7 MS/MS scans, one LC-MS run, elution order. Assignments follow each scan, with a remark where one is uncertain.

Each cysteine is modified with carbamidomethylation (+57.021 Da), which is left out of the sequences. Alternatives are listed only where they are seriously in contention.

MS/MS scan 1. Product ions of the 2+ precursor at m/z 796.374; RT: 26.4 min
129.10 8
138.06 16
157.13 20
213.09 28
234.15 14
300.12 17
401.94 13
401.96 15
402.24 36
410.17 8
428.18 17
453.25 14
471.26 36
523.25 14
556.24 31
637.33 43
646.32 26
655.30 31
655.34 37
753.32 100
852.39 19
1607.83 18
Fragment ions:
- y2+ +SK, 234.15
- y4+ +PA, 402.24
- y7+ +PSS(ph), 753.32
- y8+ +V, 852.39
- y1-H2O+, 129.10
- y5-H3PO4+, 471.26
- y7-H3PO4+, 655.34
- a2+, 157.13
- int(PD), 213.09
- int(PDS), 300.12
- int(PDSQ), 428.18
- int(QQVP), 453.25
- int(PDSQQ), 556.24
- int(PDSQQV), 655.30
Best candidate: ALPDSQQVPSS(ph)PASK (probable); alternatively ALPDSQQVPS(ph)SPASK (unlikely)
The peaks do not settle the modification site.
Mods: phosphorylation on S11
Molecular formula: C64H107N18O27P
Calculated mass: 1590.7291 Da
Protein match: Regulator of G-protein signaling 12 (RGS12, O14924)
Neutral mass: 1590.733 Da

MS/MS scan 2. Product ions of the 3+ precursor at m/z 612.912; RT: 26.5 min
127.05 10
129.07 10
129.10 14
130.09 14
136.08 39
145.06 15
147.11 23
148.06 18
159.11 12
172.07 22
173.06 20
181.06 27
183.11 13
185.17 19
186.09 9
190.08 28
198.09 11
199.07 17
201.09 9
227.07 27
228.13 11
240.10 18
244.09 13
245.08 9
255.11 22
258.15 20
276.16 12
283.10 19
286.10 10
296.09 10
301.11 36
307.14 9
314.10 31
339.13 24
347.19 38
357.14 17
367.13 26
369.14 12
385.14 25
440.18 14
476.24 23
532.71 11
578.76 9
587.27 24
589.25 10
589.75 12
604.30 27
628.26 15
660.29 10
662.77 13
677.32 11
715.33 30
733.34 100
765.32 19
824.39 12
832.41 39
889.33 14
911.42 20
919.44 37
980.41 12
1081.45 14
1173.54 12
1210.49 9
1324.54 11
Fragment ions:
- y1+ +K, 147.11
- y2+ +E, 276.16
- y3+ +A, 347.19
- y4+ +E, 476.24
- y5+ +Q, 604.30
- y6+ +E, 733.34
- y7+ +V, 832.41
- y8+ +S, 919.44
- b2+ +ED, 245.08
- y1-H2O+, 129.10
- y1-NH3+, 130.09
- y2-H2O+, 258.15
- y5-NH3+, 587.27
- y6-H2O+, 715.33
- y11-H2O+, 1173.54
- b2-H2O+, 227.07
- b3-H3PO4+, 314.10
- b4-H3PO4+, 385.14
- int(GS-H2O), 127.05
- int(GS), 145.06
- int(EA), 201.09
- imm. Y, 136.08
Best candidate: EDS(ph)AYGSQSVEQEAEK (possible); alternatively EDSAYGS(ph)QSVEQEAEK (unlikely); alternatively EDSAY(ph)GSQSVEQEAEK (unlikely)
The peaks do not settle the modification site.
Protein match: Nuclear factor NF-kappa-B p100 subunit (NFKB2, Q00653)
Neutral mass: 1835.714 Da
Likely interfering peptide: DGQVINETSQHHDDLE, 3+, precursor 612.94. Ions: y1+ 148.06, b2+ 173.06, b3+ 301.11, y5+ 628.26, y6+ 765.32, y8+ 980.41, y9+ 1081.45, y10+ 1210.49, y11+ 1324.54

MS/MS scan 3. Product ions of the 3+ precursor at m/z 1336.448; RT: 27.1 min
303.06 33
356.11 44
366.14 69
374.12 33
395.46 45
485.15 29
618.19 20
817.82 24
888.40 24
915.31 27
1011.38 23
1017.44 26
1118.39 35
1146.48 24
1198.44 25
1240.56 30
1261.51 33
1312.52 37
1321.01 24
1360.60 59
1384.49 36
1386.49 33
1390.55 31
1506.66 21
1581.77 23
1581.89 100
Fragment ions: no assignments
Best candidate: unknown
Neutral mass: 4006.322 Da

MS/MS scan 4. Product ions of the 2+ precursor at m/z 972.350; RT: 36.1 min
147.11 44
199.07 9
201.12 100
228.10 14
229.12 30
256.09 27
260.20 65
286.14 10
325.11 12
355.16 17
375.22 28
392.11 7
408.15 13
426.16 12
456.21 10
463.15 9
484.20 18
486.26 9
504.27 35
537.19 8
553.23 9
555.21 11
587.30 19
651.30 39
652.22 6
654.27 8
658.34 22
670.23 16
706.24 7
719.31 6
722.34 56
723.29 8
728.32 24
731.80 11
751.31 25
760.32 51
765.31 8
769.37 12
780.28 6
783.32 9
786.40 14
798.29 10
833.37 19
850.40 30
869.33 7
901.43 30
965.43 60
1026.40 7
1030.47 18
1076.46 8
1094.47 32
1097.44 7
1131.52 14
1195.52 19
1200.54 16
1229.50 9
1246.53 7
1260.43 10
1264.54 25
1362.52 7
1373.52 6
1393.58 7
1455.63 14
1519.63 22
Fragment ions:
- y1+ +K, 147.11
- y2+ +I, 260.20
- y3+ +D, 375.22
- y4+ +E, 504.27
- y5+ +M(ox), 651.30
- y6+ +A, 722.34
- y7+ +Q, 850.40
- y8+ +D, 965.43
- y9+ +E, 1094.47
- y10+ +T, 1195.52
- y11+ +S(ph), 1362.52
- b2+ +DI, 229.12
- b3+ +G, 286.14
- y4-H2O+, 486.26
- y5-CH4SO+, 587.30
- y6-CH4SO+, 658.34
- y7-CH4SO+, 786.40
- y7-NH3+, 833.37
- y8-CH4SO+, 901.43
- y9-CH4SO+, 1030.47
- y9-H2O+, 1076.46
- y10-CH4SO+, 1131.52
- y11-H3PO4+, 1264.54
- y12-H3PO4+, 1393.58
- b4-H3PO4+, 355.16
- b5-H3PO4+, 484.20
- a2+, 201.12
- int(M(ox)ED), 392.11
- int(AM(ox)ED), 463.15
Best candidate: DIGS(ph)ES(ph)TEDQAM(ox)EDIK (confident)
Mods: phosphorylation on S4, phosphorylation on S6 and oxidation on M12
Molecular formula: C70H116N18O40P2S
Calculated mass: 1942.6792 Da
Protein match: Alpha-S1-casein (CSN1S1, P02662)
Neutral mass: 1942.685 Da

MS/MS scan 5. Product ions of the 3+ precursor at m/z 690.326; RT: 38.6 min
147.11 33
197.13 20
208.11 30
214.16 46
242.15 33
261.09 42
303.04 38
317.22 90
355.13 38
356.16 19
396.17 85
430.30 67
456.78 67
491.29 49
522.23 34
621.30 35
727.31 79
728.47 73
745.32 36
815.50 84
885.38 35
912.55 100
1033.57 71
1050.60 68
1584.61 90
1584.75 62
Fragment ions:
- y1+ +K, 147.11
- y3+ +GL, 317.22
- y4+ +I, 430.30
- y7+ +AQV, 728.47
- y8+ +S, 815.50
- y9+ +P, 912.55
- y9++, 456.78
- b2+ +QL, 242.15
- b6+, 745.32
- y10-H3PO4++, 491.29
- b3-NH3+, 356.16
- b6-H2O+, 727.31
- b8-H2O+, 885.38
- a2+, 214.16
- int(ME), 261.09
Best candidate: QLMEQDASSS(ph)PSAQVIGLK (probable); alternatively QLMEQDAS(ph)SSPSAQVIGLK (unlikely); alternatively QLMEQDASS(ph)SPSAQVIGLK (unlikely)
The peaks do not settle the modification site.
Mods: phosphorylation on S10
Molecular formula: C83H142N23O34PS
Calculated mass: 2067.9548 Da
Protein match: Oxysterol-binding protein-related protein 3 (OSBPL3, Q9H4L5)
Neutral mass: 2067.956 Da

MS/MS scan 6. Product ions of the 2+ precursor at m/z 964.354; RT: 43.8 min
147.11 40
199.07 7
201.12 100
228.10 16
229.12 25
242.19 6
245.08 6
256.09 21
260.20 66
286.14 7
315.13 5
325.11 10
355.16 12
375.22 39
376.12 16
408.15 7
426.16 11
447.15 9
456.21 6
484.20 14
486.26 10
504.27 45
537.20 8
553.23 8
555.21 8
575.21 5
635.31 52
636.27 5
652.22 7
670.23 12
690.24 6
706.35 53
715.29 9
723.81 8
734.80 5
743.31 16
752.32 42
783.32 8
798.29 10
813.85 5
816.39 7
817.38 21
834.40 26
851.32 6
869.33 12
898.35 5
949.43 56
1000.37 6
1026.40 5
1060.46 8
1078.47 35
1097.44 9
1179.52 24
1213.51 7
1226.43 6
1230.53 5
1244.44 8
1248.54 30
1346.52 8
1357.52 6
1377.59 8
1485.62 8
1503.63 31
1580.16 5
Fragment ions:
- y1+ +K, 147.11
- y2+ +I, 260.20
- y3+ +D, 375.22
- y4+ +E, 504.27
- y5+ +M, 635.31
- y6+ +A, 706.35
- y7+ +Q, 834.40
- y8+ +D, 949.43
- y9+ +E, 1078.47
- y10+ +T, 1179.52
- y11+ +S(ph), 1346.52
- b2+ +DI, 229.12
- b3+ +G, 286.14
- y2-H2O+, 242.19
- y4-H2O+, 486.26
- y7-H2O+, 816.39
- y7-NH3+, 817.38
- y9-H2O+, 1060.46
- y11-H3PO4+, 1248.54
- y12-H3PO4+, 1377.59
- b4-H3PO4+, 355.16
- b5-H3PO4+, 484.20
- a2+, 201.12
- int(ED), 245.08
- int(DQA), 315.13
- int(MED), 376.12
- int(AMED), 447.15
Best candidate: DIGS(ph)ES(ph)TEDQAMEDIK (confident)
Mods: phosphorylation on S4 and phosphorylation on S6
Molecular formula: C70H116N18O39P2S
Calculated mass: 1926.6843 Da
Protein match: Alpha-S1-casein (CSN1S1, P02662)
Neutral mass: 1926.693 Da

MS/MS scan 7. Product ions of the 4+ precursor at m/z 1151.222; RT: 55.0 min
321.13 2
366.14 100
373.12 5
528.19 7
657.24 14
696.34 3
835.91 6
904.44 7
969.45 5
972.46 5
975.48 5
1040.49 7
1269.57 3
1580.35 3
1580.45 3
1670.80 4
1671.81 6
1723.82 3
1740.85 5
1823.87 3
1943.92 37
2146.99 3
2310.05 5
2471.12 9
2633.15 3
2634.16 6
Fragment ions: no assignments
Best candidate: no confident match
Neutral mass: 4600.859 Da

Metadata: The sample was taken from Homo sapiens. HA-RelA U2OS lysates; anti-HA magnetic bead IP, RapiGest elution, trypsin digestion, TiO2 phosphopeptide enrichment; nanoLC C18 80 min gradient on Q Exactive HF, DDA top 10. Sample details: strain: U2OS; material: cells; genotype: stable HA-RelA expression; treatment: etoposide; dose: 50 µM; time: 60 min; medium: DMEM with 10% FBS; extract: anti-HA RelA immunoprecipitation, TiO2 phosphopeptide enrichment. The proteins underwent trypsin digestion. Data were collected with HCD fragmentation on Q Exactive HF.